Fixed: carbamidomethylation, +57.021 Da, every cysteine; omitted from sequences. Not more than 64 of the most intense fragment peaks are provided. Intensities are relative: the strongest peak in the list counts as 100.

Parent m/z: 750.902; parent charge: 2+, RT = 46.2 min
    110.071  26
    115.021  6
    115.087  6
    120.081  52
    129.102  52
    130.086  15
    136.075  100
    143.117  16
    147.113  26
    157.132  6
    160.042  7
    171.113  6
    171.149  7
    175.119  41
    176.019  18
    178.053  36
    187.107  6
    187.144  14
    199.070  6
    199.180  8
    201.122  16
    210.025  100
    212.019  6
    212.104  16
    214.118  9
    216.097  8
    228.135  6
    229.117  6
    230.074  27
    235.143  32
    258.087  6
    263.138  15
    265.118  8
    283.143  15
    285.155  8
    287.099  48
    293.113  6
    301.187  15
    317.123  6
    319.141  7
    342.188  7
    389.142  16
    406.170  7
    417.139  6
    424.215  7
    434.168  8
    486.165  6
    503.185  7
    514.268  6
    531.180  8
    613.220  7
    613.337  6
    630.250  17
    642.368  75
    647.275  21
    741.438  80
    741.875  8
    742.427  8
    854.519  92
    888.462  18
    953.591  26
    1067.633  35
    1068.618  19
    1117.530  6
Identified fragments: y8 at 854.519, y7 at 741.438, y6 at 642.368, imm. F at 120.081, y1-H2O at 129.102, b3 at 287.099, y10 at 1067.633, b2 at 230.074, y9 at 953.591, y1 at 147.113, b6 at 647.275, b6-NH3 at 630.250, y1-NH3 at 130.086, y3 at 301.187, int NV at 214.118, b4 at 434.168, b5-NH3 at 531.180, int VGQ at 285.155, a4 at 406.170, int NGF at 319.141, int GQR at 342.188, y2-NH3 at 187.107, b4-NH3 at 417.139
Hits: {"DNGFNVIVGQRPGK": "99%"}
Modified residues: none | Calculated mass: 1499.7845 Da | Bond coverage: 9 of 13 | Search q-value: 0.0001

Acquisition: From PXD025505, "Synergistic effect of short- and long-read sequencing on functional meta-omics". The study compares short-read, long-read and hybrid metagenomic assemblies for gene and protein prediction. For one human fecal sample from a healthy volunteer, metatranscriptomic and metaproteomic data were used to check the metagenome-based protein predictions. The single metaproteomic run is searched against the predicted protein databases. The digesting enzyme was trypsin. Analysis was carried out on Q Exactive HF.